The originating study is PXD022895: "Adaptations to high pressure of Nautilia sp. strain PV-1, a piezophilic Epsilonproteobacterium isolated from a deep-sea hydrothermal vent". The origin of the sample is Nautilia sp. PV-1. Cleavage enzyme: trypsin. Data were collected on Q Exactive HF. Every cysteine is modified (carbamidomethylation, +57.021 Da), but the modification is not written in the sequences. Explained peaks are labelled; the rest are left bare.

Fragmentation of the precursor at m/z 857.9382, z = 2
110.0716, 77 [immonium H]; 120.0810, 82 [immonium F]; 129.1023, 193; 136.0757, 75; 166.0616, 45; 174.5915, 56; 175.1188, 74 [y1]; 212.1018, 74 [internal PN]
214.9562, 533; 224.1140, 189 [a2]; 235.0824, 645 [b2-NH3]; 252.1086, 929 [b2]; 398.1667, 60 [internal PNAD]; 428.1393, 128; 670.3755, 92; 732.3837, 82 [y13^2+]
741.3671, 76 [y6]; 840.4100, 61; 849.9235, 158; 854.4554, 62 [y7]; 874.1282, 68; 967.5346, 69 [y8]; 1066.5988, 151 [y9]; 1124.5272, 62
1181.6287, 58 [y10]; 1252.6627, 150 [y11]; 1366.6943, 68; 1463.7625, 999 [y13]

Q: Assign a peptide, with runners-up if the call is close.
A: {"NHPNADVLLNFASFR": 0.99}

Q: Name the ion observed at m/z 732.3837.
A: m/z 732.3837 = y13^2+; the last 13 residues (PNADVLLNFASFR), charge 2+.

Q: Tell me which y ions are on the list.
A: y1, y6, y7, y8, y9, y10, y11 and y13.

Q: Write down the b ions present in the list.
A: b2.

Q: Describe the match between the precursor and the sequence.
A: With a calculated m/z of 857.9366, the error comes to +1.8 ppm.